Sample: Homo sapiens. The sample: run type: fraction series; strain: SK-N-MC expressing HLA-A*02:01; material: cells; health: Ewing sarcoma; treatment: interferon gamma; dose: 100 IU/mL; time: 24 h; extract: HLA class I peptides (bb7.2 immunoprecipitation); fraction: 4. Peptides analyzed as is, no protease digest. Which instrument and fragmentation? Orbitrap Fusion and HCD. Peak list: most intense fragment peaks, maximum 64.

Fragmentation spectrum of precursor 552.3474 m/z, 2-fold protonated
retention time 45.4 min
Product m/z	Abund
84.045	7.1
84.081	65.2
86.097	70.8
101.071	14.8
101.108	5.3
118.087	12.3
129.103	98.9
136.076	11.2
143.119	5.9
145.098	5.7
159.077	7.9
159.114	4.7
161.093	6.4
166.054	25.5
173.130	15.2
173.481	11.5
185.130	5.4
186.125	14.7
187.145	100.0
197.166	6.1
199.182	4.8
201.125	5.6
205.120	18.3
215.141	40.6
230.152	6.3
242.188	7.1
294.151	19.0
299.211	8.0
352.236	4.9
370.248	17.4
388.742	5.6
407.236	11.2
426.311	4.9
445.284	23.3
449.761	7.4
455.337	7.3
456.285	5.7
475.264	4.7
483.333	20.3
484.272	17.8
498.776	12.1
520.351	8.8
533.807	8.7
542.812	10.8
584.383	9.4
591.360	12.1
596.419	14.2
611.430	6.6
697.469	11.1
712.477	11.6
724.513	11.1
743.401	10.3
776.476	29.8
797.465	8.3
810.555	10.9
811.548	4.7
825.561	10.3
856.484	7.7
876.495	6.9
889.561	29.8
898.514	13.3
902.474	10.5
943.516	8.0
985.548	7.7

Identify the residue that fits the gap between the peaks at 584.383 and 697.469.
The spacing of 113.086 matches leucine or isoleucine (L/I), whose residue mass is 113.084.

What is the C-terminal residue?
That is methionine (M).

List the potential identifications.
TLIGKAIIKM(+15.99)
Match confidence: 99%

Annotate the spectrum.
ion	m/z
Imm-K-17	84.081
Imm-L/I	86.097
Imm-K	101.108
y1	166.054
a2	187.145
b2	215.141
y2-64	230.152
y2	294.151
internal-IGK	299.211
internal-IGKA	370.248
y7(2+)	388.742
y3	407.236
internal-KAII	426.311
y8(2+)	445.284
precursor-64(2+)	520.351
b6	584.383
y5	591.360
b7	697.469
y7-64	712.477
y7	776.476
b8	810.555
y8-64	825.561
y8	889.561

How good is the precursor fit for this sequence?
The theoretical value, m/z 552.3465, yields a relative error of +1.7 ppm.

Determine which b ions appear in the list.
b2, b6, b7 and b8.